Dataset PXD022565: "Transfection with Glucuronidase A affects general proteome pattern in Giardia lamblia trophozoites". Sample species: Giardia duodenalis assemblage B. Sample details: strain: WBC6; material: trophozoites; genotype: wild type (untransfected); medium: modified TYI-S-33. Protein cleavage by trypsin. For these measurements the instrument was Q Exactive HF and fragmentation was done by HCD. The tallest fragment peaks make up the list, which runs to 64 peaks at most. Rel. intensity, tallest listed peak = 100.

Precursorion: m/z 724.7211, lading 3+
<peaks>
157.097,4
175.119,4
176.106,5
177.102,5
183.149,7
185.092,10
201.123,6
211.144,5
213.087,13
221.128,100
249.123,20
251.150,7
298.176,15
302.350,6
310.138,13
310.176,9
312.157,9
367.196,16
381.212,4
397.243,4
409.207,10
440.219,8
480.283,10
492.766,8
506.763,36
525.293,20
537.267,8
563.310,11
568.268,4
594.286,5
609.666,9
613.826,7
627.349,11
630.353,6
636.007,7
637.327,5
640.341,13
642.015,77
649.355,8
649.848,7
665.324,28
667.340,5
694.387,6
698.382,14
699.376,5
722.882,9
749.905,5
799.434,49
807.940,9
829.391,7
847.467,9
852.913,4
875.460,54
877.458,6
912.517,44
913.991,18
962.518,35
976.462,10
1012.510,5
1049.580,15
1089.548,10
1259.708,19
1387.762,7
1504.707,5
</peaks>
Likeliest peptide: TFPPDVQGAPIHLTAFLGYK
Match confidence: confident
Mods: none
Chemical formula: C104H154N24O27
Explained intensity: 65%
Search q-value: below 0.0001
Precursor neutral mass: 2171.141 Da
Order taken from the database: T1-F2, P4-D5, V6-Q7, G8-A9, P10-I11, Y19-K20
Annotated peaks: a2 (221.128), y18+++ (642.015), y7 (799.434), y8 (912.517), y18++ (962.518), y9++ (525.293), b2 (249.123), y11 (1259.708), y17++ (913.991), y3 (367.196), y9 (1049.580), y6 (698.382), internal PD (213.087), internal PPD (310.138), y5 (627.349), internal PD-CO (185.092), internal PPDV (409.207), y4 (480.283), y17+++ (609.666), y15++ (807.940), y2 (310.176), internal PDV (312.157), internal PPDVQ (537.267), y13 (1387.762), internal IH (251.150), internal PI-CO (183.149), y13++ (694.387), y11++ (630.353), internal PPDVQG (594.286), y14-NH3++ (749.905), internal PI (211.144), internal PDVQGA (568.268)